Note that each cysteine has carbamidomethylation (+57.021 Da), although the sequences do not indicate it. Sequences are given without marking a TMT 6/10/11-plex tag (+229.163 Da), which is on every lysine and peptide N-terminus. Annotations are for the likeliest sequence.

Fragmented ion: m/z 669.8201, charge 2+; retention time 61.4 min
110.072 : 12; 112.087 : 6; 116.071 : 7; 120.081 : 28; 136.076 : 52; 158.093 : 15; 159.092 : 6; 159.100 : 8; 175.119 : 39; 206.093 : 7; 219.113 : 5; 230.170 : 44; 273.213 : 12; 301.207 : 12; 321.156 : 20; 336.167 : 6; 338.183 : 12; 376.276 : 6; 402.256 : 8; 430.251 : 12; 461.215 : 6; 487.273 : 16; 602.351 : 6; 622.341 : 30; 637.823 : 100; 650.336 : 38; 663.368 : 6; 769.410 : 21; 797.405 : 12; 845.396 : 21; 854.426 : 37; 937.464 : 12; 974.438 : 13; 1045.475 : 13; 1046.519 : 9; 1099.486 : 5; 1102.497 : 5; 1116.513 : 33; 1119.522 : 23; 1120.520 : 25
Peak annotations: 637.823: precursor-CH4SO++; 136.076: immonium Y; 230.170: tag ion; 175.119: y1; 650.336: b4; 854.426: b6; 622.341: a4; 120.081: immonium F; 845.396: y7-CH4SO; 769.410: a5; 321.156: y2-NH3; 487.273: b3; 158.093: y1-NH3; 974.438: y8-CH4SO; 937.464: b7-CH4SO; 797.405: b5; 301.207: b1; 338.183: y2; 273.213: a1; 430.251: b2; 402.256: a2; 112.087: immonium R-NH3
Hits:
#1 AEGYFGM[Oxidation]YR | very high
PTMs: oxidation on M7
Monoisotopic mass: 1337.6277 Da
Error: -1.5 ppm
Backbone bonds with an ion: 8 of 8
Taxon: Drosophila melanogaster
Measured neutral mass: 1337.626 Da

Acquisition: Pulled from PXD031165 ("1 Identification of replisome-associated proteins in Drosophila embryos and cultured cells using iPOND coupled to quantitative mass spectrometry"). The sample was taken from Drosophila melanogaster. Recorded for this sample: extract: iPOND streptavidin pull-down of EdU-labelled nascent chromatin; multiplexed conditions: EdU pulse and thymidine chase replicates. Enzyme: trypsin. The fragmentation method was HCD.